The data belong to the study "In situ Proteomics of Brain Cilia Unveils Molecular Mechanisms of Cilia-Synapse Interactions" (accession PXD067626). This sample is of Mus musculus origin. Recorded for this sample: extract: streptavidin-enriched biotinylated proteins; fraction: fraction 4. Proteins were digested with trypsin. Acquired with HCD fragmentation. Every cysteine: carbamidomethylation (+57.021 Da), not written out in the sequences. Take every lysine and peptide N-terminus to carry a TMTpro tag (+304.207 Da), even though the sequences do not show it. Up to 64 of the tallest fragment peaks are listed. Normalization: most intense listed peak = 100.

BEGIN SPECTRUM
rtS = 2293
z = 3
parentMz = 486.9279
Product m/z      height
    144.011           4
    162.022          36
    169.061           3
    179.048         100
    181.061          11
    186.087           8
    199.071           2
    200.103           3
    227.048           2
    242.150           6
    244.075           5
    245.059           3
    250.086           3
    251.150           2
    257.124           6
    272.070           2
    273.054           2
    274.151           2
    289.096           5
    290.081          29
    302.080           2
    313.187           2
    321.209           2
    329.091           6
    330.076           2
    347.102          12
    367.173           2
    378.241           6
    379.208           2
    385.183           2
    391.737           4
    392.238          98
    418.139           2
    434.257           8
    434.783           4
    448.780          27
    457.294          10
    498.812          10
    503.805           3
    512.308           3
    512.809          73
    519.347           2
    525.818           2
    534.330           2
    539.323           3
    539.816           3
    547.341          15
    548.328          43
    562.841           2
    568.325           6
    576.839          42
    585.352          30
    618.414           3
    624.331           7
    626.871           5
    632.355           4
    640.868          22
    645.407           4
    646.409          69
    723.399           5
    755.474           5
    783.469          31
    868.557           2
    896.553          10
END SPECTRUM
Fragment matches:
* 179.048 = y(1)
* 186.087 = internal GQ
* 200.103 = internal QA
* 242.150 = internal IQ
* 251.150 = internal HI
* 257.124 = internal QAG
* 289.096 = y(2)-H2O
* 290.081 = y(2)-NH3
* 313.187 = internal IQA
* 347.102 = y(3)-NH3
* 379.208 = internal HIQ
* 385.183 = internal QAGQ
* 392.238 = b(4)(2+)
* 418.139 = y(4)-NH3
* 434.257 = b(1)
* 448.780 = b(5)(2+)
* 503.805 = b(6)-H2O(2+)
* 512.809 = b(6)(2+)
* 519.347 = a(2)
* 539.323 = b(7)-H2O(2+)
* 539.816 = b(7)-NH3(2+)
* 547.341 = b(2)
* 548.328 = b(7)(2+)
* 568.325 = b(8)-NH3(2+)
* 576.839 = b(8)(2+)
* 618.414 = a(3)
* 632.355 = b(9)-NH3(2+)
* 640.868 = b(9)(2+)
* 646.409 = b(3)
* 755.474 = a(4)
* 783.469 = b(4)
* 868.557 = a(5)
* 896.553 = b(5)
Sequence: EIVHIQAGQC [0.50]; EIVHLQAGQC [0.50]